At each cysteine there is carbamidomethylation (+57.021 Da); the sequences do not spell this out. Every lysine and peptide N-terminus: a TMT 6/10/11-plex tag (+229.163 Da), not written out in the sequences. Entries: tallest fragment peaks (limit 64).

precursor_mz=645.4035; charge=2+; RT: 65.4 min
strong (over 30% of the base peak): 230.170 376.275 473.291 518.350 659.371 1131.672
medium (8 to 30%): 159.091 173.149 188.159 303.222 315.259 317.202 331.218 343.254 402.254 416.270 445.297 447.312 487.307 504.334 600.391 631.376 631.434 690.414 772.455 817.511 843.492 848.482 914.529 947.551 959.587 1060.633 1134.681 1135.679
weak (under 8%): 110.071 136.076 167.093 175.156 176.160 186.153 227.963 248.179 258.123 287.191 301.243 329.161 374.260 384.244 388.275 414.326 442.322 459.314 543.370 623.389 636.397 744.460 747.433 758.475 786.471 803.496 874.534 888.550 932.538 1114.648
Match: TAAWLAAK (99%)
PTMs: only the fixed ones | Chemical formula: C55[13C]8H102N12[15N]2O14 | Precursor mass error: +1.2 ppm | Share of listed intensity explained: 58% | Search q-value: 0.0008 | Order taken from the database: none
Assigned peaks:
y1 376.275
y2 447.312
y3 518.350
y4 631.434
y5 817.511
y6 888.550
y7 959.587
b1 331.218
b2 402.254
b3 473.291
b4 659.371
b5 772.455
b6 843.492
b7 914.529
b2-18 384.244
a1 303.222
a2 374.260
a3 445.297
a4 631.376
a5 744.460
p-18^2 636.397
int. AW 258.123
int. AAW 329.161
immonium W 159.091
whole tag 230.170

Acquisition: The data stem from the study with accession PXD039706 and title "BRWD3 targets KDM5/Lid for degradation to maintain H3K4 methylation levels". The sample was sourced from Drosophila melanogaster. Protease used: trypsin. Acquired on Orbitrap Fusion with HCD.